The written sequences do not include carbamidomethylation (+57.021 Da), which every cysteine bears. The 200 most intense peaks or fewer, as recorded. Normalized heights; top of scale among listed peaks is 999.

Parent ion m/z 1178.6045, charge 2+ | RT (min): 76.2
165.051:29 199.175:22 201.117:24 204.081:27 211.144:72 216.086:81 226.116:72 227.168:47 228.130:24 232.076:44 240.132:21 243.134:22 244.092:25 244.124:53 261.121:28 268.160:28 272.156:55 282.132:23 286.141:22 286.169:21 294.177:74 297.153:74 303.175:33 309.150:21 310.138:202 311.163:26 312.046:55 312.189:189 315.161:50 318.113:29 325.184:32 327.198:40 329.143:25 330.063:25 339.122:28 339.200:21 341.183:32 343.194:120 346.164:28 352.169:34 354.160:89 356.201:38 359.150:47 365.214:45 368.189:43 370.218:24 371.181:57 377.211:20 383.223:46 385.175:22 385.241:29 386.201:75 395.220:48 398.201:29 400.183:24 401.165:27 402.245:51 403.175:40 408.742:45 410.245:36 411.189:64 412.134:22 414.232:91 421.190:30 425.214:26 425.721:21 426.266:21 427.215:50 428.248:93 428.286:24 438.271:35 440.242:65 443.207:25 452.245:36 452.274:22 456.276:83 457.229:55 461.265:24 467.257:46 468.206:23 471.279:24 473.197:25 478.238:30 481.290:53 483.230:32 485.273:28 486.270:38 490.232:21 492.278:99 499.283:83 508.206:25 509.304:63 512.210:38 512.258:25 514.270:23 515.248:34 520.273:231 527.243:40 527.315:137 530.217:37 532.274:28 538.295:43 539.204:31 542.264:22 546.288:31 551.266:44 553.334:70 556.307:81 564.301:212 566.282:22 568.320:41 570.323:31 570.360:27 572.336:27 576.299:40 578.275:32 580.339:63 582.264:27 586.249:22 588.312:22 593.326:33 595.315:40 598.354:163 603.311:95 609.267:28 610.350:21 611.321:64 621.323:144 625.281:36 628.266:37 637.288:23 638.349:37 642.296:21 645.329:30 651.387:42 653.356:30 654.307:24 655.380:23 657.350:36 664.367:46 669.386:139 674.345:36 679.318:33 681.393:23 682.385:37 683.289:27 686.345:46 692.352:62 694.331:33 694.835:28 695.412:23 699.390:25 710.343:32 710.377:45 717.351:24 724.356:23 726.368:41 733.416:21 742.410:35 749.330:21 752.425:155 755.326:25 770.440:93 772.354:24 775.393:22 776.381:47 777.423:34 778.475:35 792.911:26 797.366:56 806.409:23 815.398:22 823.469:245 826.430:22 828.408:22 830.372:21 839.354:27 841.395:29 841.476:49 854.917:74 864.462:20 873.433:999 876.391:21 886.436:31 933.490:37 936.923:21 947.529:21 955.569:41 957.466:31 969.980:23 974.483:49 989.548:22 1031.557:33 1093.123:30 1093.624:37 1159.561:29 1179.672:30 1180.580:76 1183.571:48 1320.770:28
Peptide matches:
1) ATAVIAAATALGGEGGATPPDPLTAY (prob. 0.99)
Modifications: none
Molecular formula: C104H166N26O36
Calculated monoisotopic mass: 2355.1958 Da
Matched intensity: 41%
Bonds covered: 16 of 25
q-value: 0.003
Taxon: Pseudomonas phage
Precursor neutral mass: 2355.194 Da
Order not shown by the fragments: A1-A3, L11-E14, G15-A17, T24-Y26
Assignments:
211.144,int. PL
226.116,b3-H2O
244.092,int. GGE
244.124,b3
310.138,int. PPD
312.189,int. PLT
325.184,b4-H2O
343.194,b4
354.160,y3
385.241,int. TAVI
411.189,int. TPPD
427.215,int. DPLT
428.286,a5
438.271,b5-H2O
456.276,b5
467.257,y4
509.304,b6-H2O
520.273,int. PPDPL
527.315,b6
546.288,y5-H2O
564.301,y5
570.360,a7
580.339,b7-H2O
598.354,b7
621.323,int. PPDPLT
651.387,b8-H2O
669.386,b8
679.318,y6
752.425,b9-H2O
770.440,b9
776.381,y7
823.469,b10-H2O
841.476,b10
873.433,y8
974.483,y9
1159.561,y12

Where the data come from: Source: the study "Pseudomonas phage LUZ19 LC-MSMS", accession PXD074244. The sample material stems from Pseudomonas phage LUZ19. Proteins were cut into peptides with trypsin. The instrument used was impact II.